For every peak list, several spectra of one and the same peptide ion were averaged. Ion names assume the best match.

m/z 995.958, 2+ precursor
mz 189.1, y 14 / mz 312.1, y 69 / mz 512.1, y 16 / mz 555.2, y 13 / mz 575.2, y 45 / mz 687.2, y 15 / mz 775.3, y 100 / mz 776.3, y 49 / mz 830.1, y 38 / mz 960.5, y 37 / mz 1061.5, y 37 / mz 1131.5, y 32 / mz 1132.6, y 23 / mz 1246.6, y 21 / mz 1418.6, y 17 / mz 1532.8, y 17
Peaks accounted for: 189.1 a2; 312.1 b3-H2O; 555.2 b5-H2O; 575.2 y5; 775.3 y7; 776.3 y7 M+1; 1131.5 y11; 1132.6 y11 M+1; 1246.6 y12; 1418.6 y14; 1532.8 y15
Suggested sequence: DTIENN(deam)GDATAISLTDDPK 85%
Modifications: deamidation on N6; Formula: C81H131N21O37; Calculated mass: 1989.9015 Da; Backbone bonds with an ion: 6 of 18

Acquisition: Species of origin: Zea mays. The fragmentation method was HCD. Fragments were measured at unit resolution, so match them within 0.5 m/z.